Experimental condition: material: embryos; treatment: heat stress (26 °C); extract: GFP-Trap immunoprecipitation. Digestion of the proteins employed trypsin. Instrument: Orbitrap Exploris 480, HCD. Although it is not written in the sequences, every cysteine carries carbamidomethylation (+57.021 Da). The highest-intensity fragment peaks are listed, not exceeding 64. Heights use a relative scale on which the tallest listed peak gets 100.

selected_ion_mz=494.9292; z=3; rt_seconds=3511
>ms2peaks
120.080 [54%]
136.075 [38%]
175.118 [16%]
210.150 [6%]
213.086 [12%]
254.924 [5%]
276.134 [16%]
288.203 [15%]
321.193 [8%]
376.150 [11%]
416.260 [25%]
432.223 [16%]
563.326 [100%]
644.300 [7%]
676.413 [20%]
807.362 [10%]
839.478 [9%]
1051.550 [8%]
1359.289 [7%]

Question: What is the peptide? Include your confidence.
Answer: VGFQPDYLFQLR
P(correct): 0.99

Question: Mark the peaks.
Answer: 175.118 y1+, 288.203 y2+, 416.260 y3+, 563.326 y4+, 676.413 y5+, 839.478 y6+, 1051.550 y8+, 432.223 b4+, 644.300 b6+, 807.362 b7+, 213.086 internal PD, 276.134 internal FQ, 376.150 internal PDY, 120.080 imm(F), 136.075 imm(Y)

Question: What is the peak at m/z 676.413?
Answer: m/z 676.413 is due to y5+, that is, the last 5 residues (LFQLR), charge 1+.

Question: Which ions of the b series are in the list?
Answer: b4, b6 and b7.

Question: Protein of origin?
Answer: Probable clathrin heavy chain 1 (chc-1, P34574), residues 506 to 517.

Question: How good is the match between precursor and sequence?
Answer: Error in ppm: -0.6 (calculated m/z 494.9295).